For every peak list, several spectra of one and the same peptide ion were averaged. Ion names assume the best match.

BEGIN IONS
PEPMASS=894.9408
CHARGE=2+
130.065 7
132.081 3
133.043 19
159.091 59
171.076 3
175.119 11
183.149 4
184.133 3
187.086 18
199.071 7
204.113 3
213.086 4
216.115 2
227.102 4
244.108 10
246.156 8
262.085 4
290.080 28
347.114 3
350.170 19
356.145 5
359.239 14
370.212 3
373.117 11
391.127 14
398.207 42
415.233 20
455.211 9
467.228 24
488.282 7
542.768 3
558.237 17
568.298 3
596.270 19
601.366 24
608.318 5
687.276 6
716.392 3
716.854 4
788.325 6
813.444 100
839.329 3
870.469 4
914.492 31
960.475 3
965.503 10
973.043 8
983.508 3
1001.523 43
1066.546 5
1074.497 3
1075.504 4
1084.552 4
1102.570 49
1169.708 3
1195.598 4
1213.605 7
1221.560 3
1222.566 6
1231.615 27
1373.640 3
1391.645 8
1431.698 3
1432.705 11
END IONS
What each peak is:
y1 +R 175.119
y2 +A 246.156
y8 960.475
y9 +D 1075.504
y10 +F 1222.566
y12 +PL 1432.705
y12++ 716.854
b2 +GW 244.108
y7-NH3++ 398.207
a2 216.115
imm. W 159.091
Putative peptide: GWLPLFDF(deam)AYQGFAR (confidence 98%)
Chemical formula: C89H117N19O21; Calculated mass: 1787.8671 Da; Share of listed intensity explained: 20%; Bond coverage: 7 of 14; From protein: Aspartate aminotransferase (aspC, P00509); Protein positions: 205-219; Organism: Escherichia coli

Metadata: Taxonomy: Escherichia coli. Dissociation method: HCD.